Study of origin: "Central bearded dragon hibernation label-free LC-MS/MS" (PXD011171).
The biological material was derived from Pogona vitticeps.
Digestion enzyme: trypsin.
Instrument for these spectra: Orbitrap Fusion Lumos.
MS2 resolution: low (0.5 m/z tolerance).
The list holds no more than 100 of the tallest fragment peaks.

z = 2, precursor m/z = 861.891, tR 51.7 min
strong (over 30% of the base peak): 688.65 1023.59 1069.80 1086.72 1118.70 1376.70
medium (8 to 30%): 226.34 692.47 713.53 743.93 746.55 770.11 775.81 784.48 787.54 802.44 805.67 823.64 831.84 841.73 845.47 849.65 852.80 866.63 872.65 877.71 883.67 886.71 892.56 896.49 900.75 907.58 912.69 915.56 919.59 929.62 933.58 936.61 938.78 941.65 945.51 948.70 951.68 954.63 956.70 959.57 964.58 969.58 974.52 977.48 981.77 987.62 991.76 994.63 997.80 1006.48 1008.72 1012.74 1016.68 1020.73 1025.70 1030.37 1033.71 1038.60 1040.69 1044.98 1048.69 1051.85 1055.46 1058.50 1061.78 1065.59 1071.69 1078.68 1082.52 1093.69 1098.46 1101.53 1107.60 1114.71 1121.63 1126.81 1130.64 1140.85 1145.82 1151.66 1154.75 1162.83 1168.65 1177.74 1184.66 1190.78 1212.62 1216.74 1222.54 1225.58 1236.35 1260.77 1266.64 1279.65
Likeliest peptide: FAQPGTFEYEYSQR - probable
Modified residues: none
Calculated monoisotopic mass: 1721.7686 Da
Intensity explained: 15%
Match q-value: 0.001
Protein: Splicing factor, proline- and glutamine-rich isoform X1 (SFPQ, A0A6J0UV14)
Protein's organism: Pogona vitticeps
Precursor neutral mass: 1721.767 Da
Residues whose order the peaks leave open: F1-Q3, Y9-R14
Marked peaks: 688.65 = y11++; 845.47 = y6; 974.52 = y7; 1023.59 = b9-H2O; 1121.63 = y8; 1222.54 = y9; 1279.65 = y10; 1376.70 = y11